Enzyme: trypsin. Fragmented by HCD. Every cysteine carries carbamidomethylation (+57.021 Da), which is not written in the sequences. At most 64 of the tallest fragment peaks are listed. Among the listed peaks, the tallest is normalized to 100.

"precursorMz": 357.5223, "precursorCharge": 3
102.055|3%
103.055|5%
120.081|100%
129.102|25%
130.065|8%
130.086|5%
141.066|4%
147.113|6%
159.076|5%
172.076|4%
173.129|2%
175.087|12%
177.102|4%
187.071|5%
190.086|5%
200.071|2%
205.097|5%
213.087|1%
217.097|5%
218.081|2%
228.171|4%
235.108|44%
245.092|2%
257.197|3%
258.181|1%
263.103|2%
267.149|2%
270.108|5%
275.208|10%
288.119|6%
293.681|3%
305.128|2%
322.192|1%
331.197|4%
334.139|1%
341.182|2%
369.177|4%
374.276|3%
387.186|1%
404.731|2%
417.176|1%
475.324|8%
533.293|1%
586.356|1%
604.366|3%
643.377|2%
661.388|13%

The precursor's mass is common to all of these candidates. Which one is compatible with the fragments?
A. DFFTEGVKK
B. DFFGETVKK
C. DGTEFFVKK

Answer: B
The b and y ions that match come to 7 for A, 9 for B and 3 for C.

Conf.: 0.99
Fragment annotation:
- Imm-E, 102.055
- Imm-F, 120.081
- y1-H2O+, 129.102
- y1-NH3+, 130.086
- y1+, 147.113
- GE-CO internal, 159.076
- FG-CO internal, 177.102
- GE internal, 187.071
- FG internal, 205.097
- VK internal, 228.171
- a2+, 235.108
- b2-H2O+, 245.092
- y2-H2O+, 257.197
- y2-NH3+, 258.181
- b2+, 263.103
- GET-H2O internal, 270.108
- y2+, 275.208
- GET internal, 288.119
- y5-H2O++, 293.681
- y6-H2O++, 322.192
- y6++, 331.197
- FGE internal, 334.139
- y3+, 374.276
- GETV internal, 387.186
- y7++, 404.731
- y4+, 475.324
- y5-H2O+, 586.356
- y5+, 604.366
- y6-H2O+, 643.377
- y6+, 661.388